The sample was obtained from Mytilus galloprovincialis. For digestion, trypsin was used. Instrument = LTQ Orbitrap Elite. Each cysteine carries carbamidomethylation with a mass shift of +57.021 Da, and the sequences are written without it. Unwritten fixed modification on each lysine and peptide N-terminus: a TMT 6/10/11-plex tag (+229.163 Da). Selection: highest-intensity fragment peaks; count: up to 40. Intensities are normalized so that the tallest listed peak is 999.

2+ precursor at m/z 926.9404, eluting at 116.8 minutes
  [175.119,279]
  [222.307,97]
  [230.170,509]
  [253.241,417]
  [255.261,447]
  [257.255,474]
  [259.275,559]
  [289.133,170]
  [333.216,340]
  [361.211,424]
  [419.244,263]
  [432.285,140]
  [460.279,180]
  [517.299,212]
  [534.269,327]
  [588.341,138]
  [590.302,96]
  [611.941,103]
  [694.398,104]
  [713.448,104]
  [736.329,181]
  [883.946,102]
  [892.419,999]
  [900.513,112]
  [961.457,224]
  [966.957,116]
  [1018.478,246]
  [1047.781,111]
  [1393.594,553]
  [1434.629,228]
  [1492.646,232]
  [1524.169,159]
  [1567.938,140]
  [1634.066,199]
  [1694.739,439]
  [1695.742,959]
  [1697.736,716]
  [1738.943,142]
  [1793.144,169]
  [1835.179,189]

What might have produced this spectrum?
MVGAGSGGDGVSDDIMR
Match confidence: 99%

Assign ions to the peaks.
175.12 = y1, 419.24 = y3, 534.27 = y4, 736.33 = y6, 892.42 = y8, 1393.59 = y15, 1492.65 = y16, 361.21 = b1, 460.28 = b2, 517.30 = b3, 588.34 = b4, 961.46 = b9, 1018.48 = b10, 1434.63 = b14, 289.13 = y2-NH3, 333.22 = a1, 432.29 = a2, 230.17 = intact tag

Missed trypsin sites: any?
Zero missed sites.

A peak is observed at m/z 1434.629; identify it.
That peak, m/z 1434.629, is b14: the first 14 residues (MVGAGSGGDGVSDD), charge 1+.

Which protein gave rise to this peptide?
Dyp-type peroxidase C-terminal domain-containing protein (MGAL_10B038734, A0A8B6GYJ9), residues 347 to 363.